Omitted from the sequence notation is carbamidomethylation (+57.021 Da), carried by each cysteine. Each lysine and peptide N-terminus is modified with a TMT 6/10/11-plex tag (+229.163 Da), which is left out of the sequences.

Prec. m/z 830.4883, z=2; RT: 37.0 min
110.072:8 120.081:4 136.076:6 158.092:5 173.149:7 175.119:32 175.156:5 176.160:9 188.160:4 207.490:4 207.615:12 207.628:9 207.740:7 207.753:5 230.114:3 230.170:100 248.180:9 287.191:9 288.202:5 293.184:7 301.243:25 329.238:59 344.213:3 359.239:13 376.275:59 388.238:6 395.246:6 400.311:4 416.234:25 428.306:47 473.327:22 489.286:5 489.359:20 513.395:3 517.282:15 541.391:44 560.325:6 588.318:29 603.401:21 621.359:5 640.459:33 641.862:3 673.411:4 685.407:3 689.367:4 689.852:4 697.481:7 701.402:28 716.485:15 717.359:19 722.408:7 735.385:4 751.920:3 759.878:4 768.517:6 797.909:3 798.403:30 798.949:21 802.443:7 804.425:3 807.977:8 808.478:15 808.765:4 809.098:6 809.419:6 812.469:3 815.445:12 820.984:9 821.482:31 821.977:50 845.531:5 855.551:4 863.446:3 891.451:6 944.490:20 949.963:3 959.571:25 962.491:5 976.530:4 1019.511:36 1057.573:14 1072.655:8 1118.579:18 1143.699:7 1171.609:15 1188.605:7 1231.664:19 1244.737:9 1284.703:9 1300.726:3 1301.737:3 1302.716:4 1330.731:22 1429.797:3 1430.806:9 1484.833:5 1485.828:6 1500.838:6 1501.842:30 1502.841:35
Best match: GETAINELNLK
How sure: very strong
Also possible: none close
Calculated monoisotopic mass: 1658.9609 Da | Error: +0.7 ppm | Backbone bonds with an ion: 10 of 10 | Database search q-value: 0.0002 | Neutral mass: 1658.962 Da | Residues whose order the peaks leave open: none
Fragment ions: 376.275 (y1 +K), 489.359 (y2 +L), 603.401 (y3 +N), 716.485 (y4 +L), 845.531 (y5 +E), 959.571 (y6 +N), 1072.655 (y7 +I), 1143.699 (y8 +A), 1244.737 (y9 +T), 287.191 (b1 +G), 416.234 (b2 +E), 517.282 (b3 +T), 588.318 (b4 +A), 701.402 (b5 +I), 815.445 (b6 +N), 944.490 (b7 +E), 1057.573 (b8 +L), 1171.609 (b9 +N), 1284.703 (b10 +L), 388.238 (a2), 489.286 (a3), 560.325 (a4), 673.411 (a5), 821.482 (p-H2O++), 821.977 (p-NH3++), 230.170 (cleaved tag)

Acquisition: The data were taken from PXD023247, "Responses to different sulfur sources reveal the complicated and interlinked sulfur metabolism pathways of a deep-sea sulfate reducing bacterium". organism=Oceanidesulfovibrio marinus. The sample: run type: fraction series; strain: CS1; material: cells. The proteins underwent trypsin digestion. Spectra from Q Exactive Plus, fragmentation method HCD.